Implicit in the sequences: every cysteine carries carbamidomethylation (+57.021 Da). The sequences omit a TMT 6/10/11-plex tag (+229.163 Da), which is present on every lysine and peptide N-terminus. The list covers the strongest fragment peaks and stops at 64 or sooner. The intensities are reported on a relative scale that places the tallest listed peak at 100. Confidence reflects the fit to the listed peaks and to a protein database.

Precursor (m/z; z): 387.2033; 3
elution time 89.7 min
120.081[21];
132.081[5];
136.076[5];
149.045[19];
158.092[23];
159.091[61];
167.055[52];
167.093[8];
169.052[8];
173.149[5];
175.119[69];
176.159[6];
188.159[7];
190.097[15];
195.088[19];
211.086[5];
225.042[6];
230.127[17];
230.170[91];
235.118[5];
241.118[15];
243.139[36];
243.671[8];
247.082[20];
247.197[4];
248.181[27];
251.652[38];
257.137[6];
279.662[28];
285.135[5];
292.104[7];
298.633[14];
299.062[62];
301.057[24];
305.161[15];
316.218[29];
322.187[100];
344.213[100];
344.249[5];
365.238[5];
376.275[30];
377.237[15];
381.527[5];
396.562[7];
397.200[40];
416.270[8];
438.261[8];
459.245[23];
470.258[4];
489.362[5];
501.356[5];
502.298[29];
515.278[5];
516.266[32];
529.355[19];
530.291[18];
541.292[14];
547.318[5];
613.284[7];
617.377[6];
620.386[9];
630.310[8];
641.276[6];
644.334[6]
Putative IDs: {"NWNGHFR": 0.99}
Modifications: only the fixed ones | Explained intensity: 53% | Protein: Intermembrane lipid transfer protein VPS13C (VPS13C, Q709C8) | Location: 2722-2728 | Species: Homo sapiens | Neutral mass: 1158.588 Da
Labelled peaks: y2 at 322.187 | b1 at 344.213 | whole tag at 230.170 | y1 at 175.119 | immonium W at 159.091 | y4 at 516.266 | a2 at 502.298 | a1 at 316.218 | y1-NH3 at 158.092 | y3 at 459.245 | immonium F at 120.081 | int GH at 195.088 | b2 at 530.291 | y3(2+) at 230.127 | y2-NH3 at 305.161 | int GH-CO at 167.093 | y5 at 630.310 | y5-NH3 at 613.284 | b3 at 644.334 | int HF-CO at 257.137 | int HF at 285.135 | precursor-NH3(3+) at 381.527

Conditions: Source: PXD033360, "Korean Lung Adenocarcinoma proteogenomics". Sample origin: Homo sapiens. Proteogenomic study of lung adenocarcinoma in never-smokers lacking EGFR and ALK alterations, integrating genome, transcriptome and TMT-based proteome and phosphoproteome of tumors and adjacent normal tissue. Tumors were classified into proliferation, immune, angiogenesis and metabolism subgroups with distinct outcomes. Each run is one high-pH fraction of a TMT 10-plex set mixing several patients' samples. Experimental condition: material: lung tissue; clinical group: never-smoker lung adenocarcinoma without EGFR or ALK alteration; extract: tryptic peptides, high-pH reversed-phase fraction, global proteome; fraction: 4. Proteins were digested with trypsin. Instrument = Q Exactive; fragmentation = HCD.